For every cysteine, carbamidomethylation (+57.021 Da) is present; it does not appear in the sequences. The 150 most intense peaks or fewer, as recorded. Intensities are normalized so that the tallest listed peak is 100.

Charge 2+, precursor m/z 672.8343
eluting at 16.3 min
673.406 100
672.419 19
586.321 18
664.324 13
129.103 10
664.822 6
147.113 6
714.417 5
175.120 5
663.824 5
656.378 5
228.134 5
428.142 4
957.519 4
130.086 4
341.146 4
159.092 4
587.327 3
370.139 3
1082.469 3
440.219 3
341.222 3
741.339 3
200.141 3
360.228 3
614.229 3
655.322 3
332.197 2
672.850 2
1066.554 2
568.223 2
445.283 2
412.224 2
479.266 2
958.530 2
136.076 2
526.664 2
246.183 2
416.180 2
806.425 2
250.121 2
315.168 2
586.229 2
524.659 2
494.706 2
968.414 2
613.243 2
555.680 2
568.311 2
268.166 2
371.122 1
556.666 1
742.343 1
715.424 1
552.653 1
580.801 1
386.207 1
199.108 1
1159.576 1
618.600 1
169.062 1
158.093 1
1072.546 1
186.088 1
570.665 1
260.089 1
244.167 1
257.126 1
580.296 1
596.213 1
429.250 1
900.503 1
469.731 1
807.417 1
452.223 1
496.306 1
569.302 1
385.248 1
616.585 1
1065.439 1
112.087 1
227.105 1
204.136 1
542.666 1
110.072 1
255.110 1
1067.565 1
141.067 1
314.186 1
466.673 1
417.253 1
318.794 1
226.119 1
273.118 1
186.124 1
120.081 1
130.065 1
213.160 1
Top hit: QGSDGWKPENVK
Probability: 0.99
Calculated mass: 1343.6470 Da
Backbone bonds with an ion: 9 of 11
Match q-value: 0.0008
Observed mass: 1343.654 Da
What each peak is: y1-H2O (129.10), y1-NH3 (130.09), y1 (147.11), a2 (158.09), W immonium (159.09), b2-NH3 (169.06), b2 (186.09), int. PE-CO (199.11), int. PE (227.11), y2 (246.18), b3-H2O (255.11), int. GSD (260.09), b3 (273.12), int. PEN (341.15), y3 (360.23), b4-H2O (370.14), b4-NH3 (371.12), b5-NH3 (428.14), int. PENV (440.22), y8(2+) (479.27), y5-H2O (568.31), y5-NH3 (569.30), y10(2+) (580.30), y10(2+)+i (580.80), y5 (586.32), y5+i (587.33), b6-H2O (613.24), b6-NH3 (614.23), parent-H2O(2+) (663.82), parent-NH3(2+) (664.32), parent-NH3(2+)+i (664.82), y6 (714.42), y6+i (715.42), b7-H2O (741.34), b7-H2O+i (742.34), y7 (900.50), y8 (957.52), y8+i (958.53), b9-NH3 (968.41), y9 (1072.55), b10-NH3 (1082.47), y10 (1159.58)

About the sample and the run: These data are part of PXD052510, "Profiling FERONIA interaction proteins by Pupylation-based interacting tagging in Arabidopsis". The sample comes from Arabidopsis thaliana. Sample details: strain: Col-0; extract: anti-FLAG immunoprecipitation of pupylated proteins. Cleavage enzyme: trypsin. Fragment spectra were generated by HCD and measured on Orbitrap Fusion Lumos.